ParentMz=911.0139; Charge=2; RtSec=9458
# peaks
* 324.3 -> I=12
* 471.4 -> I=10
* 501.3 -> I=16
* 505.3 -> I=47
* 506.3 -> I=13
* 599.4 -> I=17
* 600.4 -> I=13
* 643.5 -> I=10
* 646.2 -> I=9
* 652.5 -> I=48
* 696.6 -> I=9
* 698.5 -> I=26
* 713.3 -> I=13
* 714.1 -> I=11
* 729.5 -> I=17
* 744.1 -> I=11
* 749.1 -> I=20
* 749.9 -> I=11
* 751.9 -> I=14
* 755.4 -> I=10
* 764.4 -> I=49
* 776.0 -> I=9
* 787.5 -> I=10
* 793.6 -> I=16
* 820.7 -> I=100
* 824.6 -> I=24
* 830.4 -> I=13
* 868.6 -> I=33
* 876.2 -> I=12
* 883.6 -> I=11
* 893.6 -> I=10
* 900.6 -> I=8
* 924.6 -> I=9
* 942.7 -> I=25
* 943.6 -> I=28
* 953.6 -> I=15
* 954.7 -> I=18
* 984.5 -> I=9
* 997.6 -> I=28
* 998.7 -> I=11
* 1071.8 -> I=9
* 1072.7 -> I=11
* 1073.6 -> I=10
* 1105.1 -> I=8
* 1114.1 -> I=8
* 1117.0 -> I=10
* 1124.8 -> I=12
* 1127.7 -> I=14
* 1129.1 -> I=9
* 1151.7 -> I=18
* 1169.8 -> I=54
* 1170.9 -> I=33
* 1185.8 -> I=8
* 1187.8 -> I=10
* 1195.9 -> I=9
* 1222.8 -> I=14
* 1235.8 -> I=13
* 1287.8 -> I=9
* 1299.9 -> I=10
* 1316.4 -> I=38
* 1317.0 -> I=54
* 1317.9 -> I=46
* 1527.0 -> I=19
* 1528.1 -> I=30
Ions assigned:
1169.8,b12
652.5,y5
505.3,y4
868.6,b9
1170.9,b12 iso1
997.6,b10
698.5,b7
824.6,y7
1527.0,b15
1151.7,b12-H2O
599.4,b6
953.6,y8
1222.8,y11
506.3,y4 iso1
998.7,b10 iso1
Peptide call: LAPFGIVGLETAFPLLY
Estimated confidence: 0.99
Other contenders: none
PTMs: none
Calculated monoisotopic mass: 1820.0124 Da
From protein: Dihydroorotase (pyrC, P25995)
Protein positions: 319-335
Neutral mass: 1820.013 Da

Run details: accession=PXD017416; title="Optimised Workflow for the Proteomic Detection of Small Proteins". Sample organism: Bacillus subtilis subsp. subtilis str. 168. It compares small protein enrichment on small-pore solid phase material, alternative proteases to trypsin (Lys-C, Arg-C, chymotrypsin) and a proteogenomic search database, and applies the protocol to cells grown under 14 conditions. The sample: strain: 168 trp+; material: cells; extract: trypsin digest; method: LTQ Orbitrap Elite, CID. Digestion was done with trypsin. Precursor fragmentation: CID. Fragments were measured at unit resolution, so match them within 0.5 m/z.